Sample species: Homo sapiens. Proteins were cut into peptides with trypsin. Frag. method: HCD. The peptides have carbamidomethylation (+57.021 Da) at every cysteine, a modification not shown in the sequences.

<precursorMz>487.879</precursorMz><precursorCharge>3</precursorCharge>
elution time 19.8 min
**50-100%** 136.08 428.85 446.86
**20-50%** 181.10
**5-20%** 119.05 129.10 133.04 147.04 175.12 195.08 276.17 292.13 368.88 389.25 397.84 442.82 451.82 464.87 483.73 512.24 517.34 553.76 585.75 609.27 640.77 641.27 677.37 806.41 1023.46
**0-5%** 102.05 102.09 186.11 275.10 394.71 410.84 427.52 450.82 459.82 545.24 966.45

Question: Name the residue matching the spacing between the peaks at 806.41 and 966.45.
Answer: The spacing of 160.04 matches cysteine (C) with carbamidomethylation, whose residue mass is 160.03.

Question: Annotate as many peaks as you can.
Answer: y1+ 175.12; y2+ 276.17; y3+ 389.25; y4+ 517.34; y5+ 677.37; y6+ 806.41; y7+ 966.45; y7++ 483.73; y8+ 1023.46; y8++ 512.24; y9++ 585.75; b2+ 292.13; y6-H2O++ 394.71; y9-CH4SO++ 553.76; y10-NH3++ 641.27; b2-NH3+ 275.10; imm. E 102.05; imm. C(cam) 133.04; imm. Y 136.08

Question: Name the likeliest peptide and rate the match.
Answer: YQM[Oxidation]GCECKITR
Confidence: 0.99

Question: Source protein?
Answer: Metalloproteinase inhibitor 2 (TIMP2, P16035), residues 148 to 158.